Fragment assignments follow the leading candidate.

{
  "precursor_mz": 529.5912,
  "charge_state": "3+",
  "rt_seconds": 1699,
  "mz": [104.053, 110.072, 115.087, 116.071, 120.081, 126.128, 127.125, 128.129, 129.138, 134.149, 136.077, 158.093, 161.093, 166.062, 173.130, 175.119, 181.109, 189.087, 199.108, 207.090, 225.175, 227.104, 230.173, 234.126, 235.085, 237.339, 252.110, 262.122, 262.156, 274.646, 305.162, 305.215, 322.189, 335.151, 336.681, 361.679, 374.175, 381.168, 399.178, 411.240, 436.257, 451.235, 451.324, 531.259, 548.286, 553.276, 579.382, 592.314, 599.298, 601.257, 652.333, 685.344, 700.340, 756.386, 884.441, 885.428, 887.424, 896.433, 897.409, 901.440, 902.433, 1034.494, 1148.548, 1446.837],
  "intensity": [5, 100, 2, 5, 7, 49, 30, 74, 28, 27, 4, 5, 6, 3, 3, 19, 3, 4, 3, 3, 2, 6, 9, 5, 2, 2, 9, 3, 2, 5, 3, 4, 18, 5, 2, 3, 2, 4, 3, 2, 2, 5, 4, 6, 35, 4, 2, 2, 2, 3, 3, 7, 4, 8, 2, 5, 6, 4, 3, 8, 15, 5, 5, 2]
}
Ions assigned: y1+ 175.119, y2+ 322.189, y3+ 451.235, y4+ 548.286, y4++ 274.646, y5+ 685.344, y6+ 756.386, y7+ 887.424, y8+ 1034.494, y9+ 1148.548, b2+ 189.087, b5+ 553.276, b6+ 700.340, b8+ 902.433, y1-NH3+ 158.093, y2-NH3+ 305.162, y4-NH3+ 531.259, a2+ 161.093, internal PE-CO 199.108, internal PE 227.104, internal NF-CO 234.126, internal HN 252.110, internal NF 262.122, internal PEF 374.175, internal HNF 399.178, imm(M) 104.053, imm(H) 110.072, imm(F) 120.081
Peptide: TSIHNFMAHPEFR, confident
Mods: none
Molecular formula: C71H103N21O19S
Matched intensity: 49%
Organism: Mus musculus
Neutral mass: 1585.752 Da
Residues whose order the peaks leave open: T1-S2, I3-H4

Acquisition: Taxon: Mus musculus. Sample conditions: material: medial prefrontal cortex. Digestion protease: trypsin. The mass spectrometer used for acquisition was Orbitrap Fusion Lumos.